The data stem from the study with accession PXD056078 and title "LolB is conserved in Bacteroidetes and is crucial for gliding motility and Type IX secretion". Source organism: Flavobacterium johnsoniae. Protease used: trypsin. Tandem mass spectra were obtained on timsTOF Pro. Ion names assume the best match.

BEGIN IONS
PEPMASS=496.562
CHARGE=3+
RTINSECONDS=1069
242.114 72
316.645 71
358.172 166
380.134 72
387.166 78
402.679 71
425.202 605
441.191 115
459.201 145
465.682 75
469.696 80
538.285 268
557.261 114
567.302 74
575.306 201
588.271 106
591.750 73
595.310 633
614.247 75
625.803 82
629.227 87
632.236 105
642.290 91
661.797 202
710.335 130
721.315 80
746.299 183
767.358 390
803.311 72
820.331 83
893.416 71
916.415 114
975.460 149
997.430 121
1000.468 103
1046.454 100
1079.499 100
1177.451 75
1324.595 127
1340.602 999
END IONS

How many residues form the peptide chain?
Number of residues: 14.

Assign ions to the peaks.
425.202 y3 +YDK, 538.285 y4 +I, 595.310 y5 +G, 710.335 y6 +D, 767.358 y7 +G, 642.290 y12++, 1340.602 y13 +G, 721.315 b7, 661.797 y13-H2O++, 588.271 b6-H2O, 1046.454 b11-NH3, 358.172 internal GGKD

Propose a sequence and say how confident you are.
FGGKDTDGDGIYDK 0.99

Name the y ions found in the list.
y3, y4, y5, y6, y7, y12 and y13.

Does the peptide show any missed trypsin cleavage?
1 in total, after K4.